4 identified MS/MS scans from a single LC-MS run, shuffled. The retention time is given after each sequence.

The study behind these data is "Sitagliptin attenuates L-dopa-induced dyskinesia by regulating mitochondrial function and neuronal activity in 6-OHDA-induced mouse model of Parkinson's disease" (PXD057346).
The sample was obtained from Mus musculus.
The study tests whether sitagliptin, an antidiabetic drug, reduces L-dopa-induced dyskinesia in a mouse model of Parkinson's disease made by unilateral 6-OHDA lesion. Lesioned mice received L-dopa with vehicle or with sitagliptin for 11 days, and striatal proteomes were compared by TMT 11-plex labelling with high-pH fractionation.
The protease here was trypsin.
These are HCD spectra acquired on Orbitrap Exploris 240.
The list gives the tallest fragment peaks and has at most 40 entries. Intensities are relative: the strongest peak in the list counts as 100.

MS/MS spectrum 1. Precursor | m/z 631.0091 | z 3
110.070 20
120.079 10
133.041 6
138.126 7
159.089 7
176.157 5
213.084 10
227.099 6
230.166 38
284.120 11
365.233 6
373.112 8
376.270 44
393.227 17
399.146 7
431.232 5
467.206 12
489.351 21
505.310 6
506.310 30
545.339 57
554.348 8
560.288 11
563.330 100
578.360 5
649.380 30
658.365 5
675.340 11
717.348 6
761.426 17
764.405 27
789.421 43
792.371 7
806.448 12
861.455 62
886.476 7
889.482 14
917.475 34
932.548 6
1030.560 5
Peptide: [TMT6plex]-YLGPEQLPDC[Carbamidomethyl]LK[TMT6plex]
Conf.: 0.99
Ion assignments: y1 at 376.270; y2 at 489.351; y3 at 649.380; y4 at 764.405; y5 at 861.455; y5^2+ at 431.232; b1 at 393.227; b2 at 506.310; b3 at 563.330; b5 at 789.421; b6 at 917.475; b7 at 1030.560; a1 at 365.233; a5 at 761.426; a6 at 889.482; internal-PD at 213.084; internal-PE at 227.099; internal-GPE at 284.120; internal-PDC[Carbamidomethyl] at 373.112; Imm-C(cam) at 133.041; whole tag at 230.166
Eluted at 78.7 min

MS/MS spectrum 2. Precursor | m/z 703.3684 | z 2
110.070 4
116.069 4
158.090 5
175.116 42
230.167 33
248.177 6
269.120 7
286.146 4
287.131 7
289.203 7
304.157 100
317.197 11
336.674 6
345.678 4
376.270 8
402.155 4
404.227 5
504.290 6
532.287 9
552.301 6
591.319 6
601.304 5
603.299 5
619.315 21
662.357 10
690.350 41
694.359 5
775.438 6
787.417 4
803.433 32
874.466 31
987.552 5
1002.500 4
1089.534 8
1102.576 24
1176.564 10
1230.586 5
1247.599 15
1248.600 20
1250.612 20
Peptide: [TMT6plex]-SSQSALALDER
Conf.: 0.99
Ion assignments: y1 at 175.116; y2 at 304.157; y5 at 603.299; y7 at 787.417; y9 at 1002.500; y10 at 1089.534; b1 at 317.197; b2 at 404.227; b3 at 532.287; b4 at 619.315; b5 at 690.350; b6 at 803.433; b7 at 874.466; b8 at 987.552; b9 at 1102.576; y1-17 at 158.090; y2-18 at 286.146; y2-17 at 287.131; y3-17 at 402.155; b4-18 at 601.304; a1 at 289.203; a3 at 504.290; a4 at 591.319; a5 at 662.357; a6 at 775.438; parent-18^2+ at 694.359; whole tag at 230.167
Eluted at 36.2 min

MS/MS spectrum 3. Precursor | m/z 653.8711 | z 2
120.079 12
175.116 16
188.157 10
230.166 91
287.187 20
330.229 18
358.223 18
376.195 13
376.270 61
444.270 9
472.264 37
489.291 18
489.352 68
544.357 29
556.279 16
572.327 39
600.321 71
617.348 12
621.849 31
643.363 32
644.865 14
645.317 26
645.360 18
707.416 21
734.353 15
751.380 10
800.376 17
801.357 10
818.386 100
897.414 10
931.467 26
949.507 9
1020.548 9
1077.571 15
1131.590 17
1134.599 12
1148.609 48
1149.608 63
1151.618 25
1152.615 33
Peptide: [TMT6plex]-GANQW[Dioxidation]IK[TMT6plex]
Conf.: 0.90
Ion assignments: y1 at 376.270; y2 at 489.352; y3 at 707.416; y5 at 949.507; y6 at 1020.548; b1 at 287.187; b2 at 358.223; b3 at 472.264; b4 at 600.321; b5 at 818.386; b6 at 931.467; b5-18 at 800.376; b5-17 at 801.357; a2 at 330.229; a3 at 444.270; a4 at 572.327; parent-18^2+ at 644.865; parent-17^2+ at 645.360; whole tag at 230.166
Eluted at 29.8 min

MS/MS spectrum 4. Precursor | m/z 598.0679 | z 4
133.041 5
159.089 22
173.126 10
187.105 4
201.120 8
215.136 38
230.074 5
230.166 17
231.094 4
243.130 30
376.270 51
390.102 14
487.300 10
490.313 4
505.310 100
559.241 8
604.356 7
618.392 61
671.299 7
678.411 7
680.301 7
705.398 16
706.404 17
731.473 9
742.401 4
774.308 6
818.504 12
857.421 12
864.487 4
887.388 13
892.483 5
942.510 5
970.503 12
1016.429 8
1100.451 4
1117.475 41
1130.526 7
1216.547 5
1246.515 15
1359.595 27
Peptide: IETELRDIC[Carbamidomethyl]NDVLSLLEK[TMT6plex]
Conf.: 0.99
Ion assignments: y1 at 376.270; y2 at 505.310; y3 at 618.392; y4 at 731.473; y5 at 818.504; b2 at 243.130; b6 at 742.401; b7 at 857.421; b8 at 970.503; b9 at 1130.526; b11 at 1359.595; b11^2+ at 680.301; y2-18 at 487.300; b11-18^2+ at 671.299; a2 at 215.136; a8 at 942.510; internal-LS-28 at 173.126; internal-LS at 201.120; internal-ND at 230.074; internal-ET at 231.094; internal-C[Carbamidomethyl]ND at 390.102; Imm-C(cam) at 133.041; whole tag at 230.166
Eluted at 114.0 min